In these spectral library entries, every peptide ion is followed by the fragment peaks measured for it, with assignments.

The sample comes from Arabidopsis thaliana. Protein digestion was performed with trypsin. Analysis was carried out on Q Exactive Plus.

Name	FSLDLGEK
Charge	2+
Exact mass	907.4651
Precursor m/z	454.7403
m/z,abundance (%),label
70.066,13,
72.081,19,
72.892,3,
74.061,5,
84.045,4,immonium E-18
84.081,15,immonium K-17
86.097,54,immonium L/I
88.040,4,immonium D
101.071,3,
102.055,4,immonium E
110.071,8,
116.071,9,
120.081,100,immonium F
127.050,3,
129.102,22,y1-18
130.086,8,y1-17
136.076,8,
139.111,3,
143.081,4,
147.113,12,y1
159.091,3,
161.092,4,
162.091,7,
173.128,3,internal-SL-28
175.119,5,
187.144,3,
189.087,3,
201.123,4,internal-SL
207.112,20,a2
217.097,3,b2-18
229.117,3,internal-LD
235.107,7,b2
248.160,3,
316.149,3,y3-17
333.176,8,y3
446.263,11,y4
530.784,3,
561.287,9,y5
674.370,16,y6
761.403,23,y7
Match confidence: 99%

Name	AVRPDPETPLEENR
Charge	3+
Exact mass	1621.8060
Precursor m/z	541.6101
m/z,abundance (%),label
120.081,8,
129.102,69,
130.086,17,
136.075,14,
143.118,14,a2
147.112,19,
173.128,12,
175.119,20,y1
183.149,34,internal-PL-28
187.144,43,
211.144,11,internal-PL
213.087,9,internal-PD
215.139,12,
216.098,14,
227.102,14,internal-PE
230.078,8,
239.113,12,
289.161,21,y2
327.213,15,b3
369.199,9,
379.195,54,y6^2
418.203,16,y3
429.718,8,y7^2
473.246,8,b9-18^2
539.293,94,b5
547.243,50,y4
636.339,23,b6
660.330,49,y5
692.879,19,
737.391,11,a7
757.383,100,y6
763.362,8,
765.388,57,b7
822.418,12,
838.437,8,a8
848.424,15,b8-18
858.434,12,y7
866.439,25,b8
867.428,18,
868.428,25,
Match confidence: 99%

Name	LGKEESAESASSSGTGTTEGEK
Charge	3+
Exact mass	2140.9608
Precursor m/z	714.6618
m/z,abundance (%),label
147.113,20,y1
157.060,21,internal-SS-18
159.076,28,internal-SA
175.071,16,internal-SS
186.123,23,internal-GK
332.228,24,
333.175,24,y3
474.715,16,y10-18^2
534.289,34,
563.264,16,y5
616.273,31,
633.351,19,
664.313,21,y6
673.346,52,
691.361,65,
720.383,53,
721.331,66,y7
786.436,21,
791.428,55,
804.444,45,
822.386,38,y8
844.399,23,b8
861.391,22,y9-18
879.405,100,y9
891.481,16,
906.454,45,
913.424,19,b9-18
931.436,29,b9
948.420,19,y10-18
966.434,70,y10
993.490,49,
1002.466,17,b10
1006.501,28,
1053.468,47,y11
1080.521,22,
1137.531,31,
1140.496,34,y12
1231.530,16,
1252.568,24,
1339.589,45,
Match confidence: 99%

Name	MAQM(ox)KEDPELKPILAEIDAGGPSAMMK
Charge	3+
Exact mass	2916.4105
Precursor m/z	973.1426
m/z,abundance (%),label
211.144,20,internal-PI
242.149,14,
242.186,13,internal-LK
278.152,14,y2
331.143,20,b3
340.187,12,internal-PEL
355.233,22,
360.191,32,
409.194,11,y3
445.282,13,
473.276,38,
506.329,11,
524.305,12,internal-PILAE
534.328,35,
551.355,19,
601.336,15,
619.345,100,
664.320,11,y6
697.389,14,
714.418,32,
721.337,12,y7
732.425,20,
778.359,23,y8
786.343,21,b7-64
849.394,31,y9
850.340,46,b7
955.553,24,
964.424,39,y10
1034.542,15,y20^2
1035.537,17,
1076.434,18,b9
1077.502,28,y11
1125.531,16,
1189.512,30,b10
1190.539,12,
1206.554,32,y12
1277.583,43,y13
1317.616,21,b11
1390.674,33,y14
1600.796,55,y16
Match confidence: 90%
Alternatives: M(ox)AQMKEDPELKPILAEIDAGGPSAMMK (prob. 5%)

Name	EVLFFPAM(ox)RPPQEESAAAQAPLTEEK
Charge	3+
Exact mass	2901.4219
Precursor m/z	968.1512
m/z,abundance (%),label
201.123,33,a2
229.118,69,b2
233.165,12,internal-LF-28
261.159,16,internal-LF
267.149,9,
276.156,9,y2
277.119,11,
324.192,31,b3-18
340.159,8,
342.203,64,b3
376.187,17,
437.204,11,
444.252,22,
461.278,15,a4
471.259,19,b4-18
489.271,29,b4
506.246,17,y4
523.254,10,
570.270,12,
608.347,9,
716.385,71,y6
787.414,28,y7
898.443,11,y17^2
915.492,9,y8
923.448,9,b16^2
959.982,8,
986.517,20,y9
998.909,9,
1057.546,17,y10
1064.037,11,
1102.057,53,y21-64^2
1125.547,8,y21-17^2
1133.506,9,
1134.051,100,y21^2
1175.585,17,y22-64^2
1207.591,33,y22^2
1216.605,14,
1249.632,9,b23^2
1281.125,17,y23^2
1551.707,16,
Match confidence: 99%

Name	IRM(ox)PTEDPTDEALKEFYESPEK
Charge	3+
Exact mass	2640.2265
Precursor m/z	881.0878
m/z,abundance (%),label
199.107,19,internal-PT
253.166,18,b2-17
258.143,20,y2-18
296.196,27,
314.133,18,internal-DPT
373.208,100,y3
460.240,62,y4
578.781,22,y9^2
651.287,23,b11^2
686.810,29,b12^2
735.864,23,
744.367,28,b6
752.351,28,y6
795.403,64,b7-64
838.394,30,
839.911,22,
853.446,26,
859.391,94,b7
860.091,23,
860.406,63,
863.428,26,
871.923,20,b15^2
891.924,55,y15^2
899.412,45,y7
900.403,23,
963.473,20,
1010.447,20,y8-18
1028.454,90,y8
1049.492,29,
1050.512,32,
1135.533,25,
1156.553,76,y9
1172.529,29,b10
1206.600,33,
1269.648,33,y10
1302.542,19,
1333.674,21,
1372.601,49,b12
1422.683,25,
1485.694,33,b13
Match confidence: 90%